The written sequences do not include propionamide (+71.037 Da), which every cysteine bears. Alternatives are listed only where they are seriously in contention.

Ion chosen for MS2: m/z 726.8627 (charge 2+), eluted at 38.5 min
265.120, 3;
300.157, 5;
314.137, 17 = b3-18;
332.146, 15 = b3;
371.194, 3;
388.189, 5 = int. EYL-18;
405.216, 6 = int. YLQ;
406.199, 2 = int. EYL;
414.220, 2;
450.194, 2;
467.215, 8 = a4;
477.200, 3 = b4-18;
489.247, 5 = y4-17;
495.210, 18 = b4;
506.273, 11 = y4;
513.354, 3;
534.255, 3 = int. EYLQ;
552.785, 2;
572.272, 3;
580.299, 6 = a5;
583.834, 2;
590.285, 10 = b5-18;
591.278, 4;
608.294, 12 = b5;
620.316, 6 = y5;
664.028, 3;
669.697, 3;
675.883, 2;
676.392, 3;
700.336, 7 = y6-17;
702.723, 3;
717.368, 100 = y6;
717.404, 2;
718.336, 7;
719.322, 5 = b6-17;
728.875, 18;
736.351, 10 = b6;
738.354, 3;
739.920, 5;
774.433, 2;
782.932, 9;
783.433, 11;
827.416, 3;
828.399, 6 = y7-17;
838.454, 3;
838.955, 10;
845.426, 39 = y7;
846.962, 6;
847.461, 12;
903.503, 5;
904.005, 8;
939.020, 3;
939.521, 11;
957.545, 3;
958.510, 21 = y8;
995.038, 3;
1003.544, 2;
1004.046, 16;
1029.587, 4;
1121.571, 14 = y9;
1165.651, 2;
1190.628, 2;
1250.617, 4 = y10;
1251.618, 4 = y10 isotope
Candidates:
1. TTEYLQPNPAYR: 99%
Monoisotopic mass: 1451.7045 Da; Organism: Homo sapiens; Measured neutral mass: 1451.711 Da

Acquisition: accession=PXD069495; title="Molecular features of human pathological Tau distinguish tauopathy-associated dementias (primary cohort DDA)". The biological source of the sample is Homo sapiens. The sample: material: cerebral cortex; clinical group: chronic traumatic encephalopathy; extract: sarkosyl-insoluble fraction. Protein cleavage by trypsin. Spectra from timsTOF Pro.